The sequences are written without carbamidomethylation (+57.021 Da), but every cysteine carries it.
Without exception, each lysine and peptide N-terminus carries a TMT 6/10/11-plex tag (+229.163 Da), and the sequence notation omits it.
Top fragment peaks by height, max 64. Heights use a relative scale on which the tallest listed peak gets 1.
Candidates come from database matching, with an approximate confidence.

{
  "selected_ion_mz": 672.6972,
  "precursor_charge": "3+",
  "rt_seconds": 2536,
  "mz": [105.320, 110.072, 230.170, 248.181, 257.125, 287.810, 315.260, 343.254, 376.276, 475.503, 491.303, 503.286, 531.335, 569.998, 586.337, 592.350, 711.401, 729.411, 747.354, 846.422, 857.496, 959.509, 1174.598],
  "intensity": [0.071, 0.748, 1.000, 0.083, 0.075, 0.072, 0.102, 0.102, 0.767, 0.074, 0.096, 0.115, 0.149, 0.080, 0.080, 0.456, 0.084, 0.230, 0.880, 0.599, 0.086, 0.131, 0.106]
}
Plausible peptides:
1. LCEDVLTNIHTDK (very strong)
Protein's organism: Danio rerio; Order not fixed by the main ion series: E3-D4, T7-N8
Ion assignments: tag ion (230.170); b4 (747.354); y1 (376.276); H immonium (110.072); b5 (846.422); y3 (592.350); y4 (729.411); b6 (959.509); b2 (503.286); b8 (1174.598); a1 (315.260); b1 (343.254); y2 (491.303); y4-H2O (711.401)

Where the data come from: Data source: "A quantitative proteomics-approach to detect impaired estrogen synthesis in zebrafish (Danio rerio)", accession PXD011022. Sampled organism(s): Danio rerio. The sample: material: testis; time: 21 days exposure. Proteolysis: trypsin. Tandem mass spectra were obtained on Q Exactive.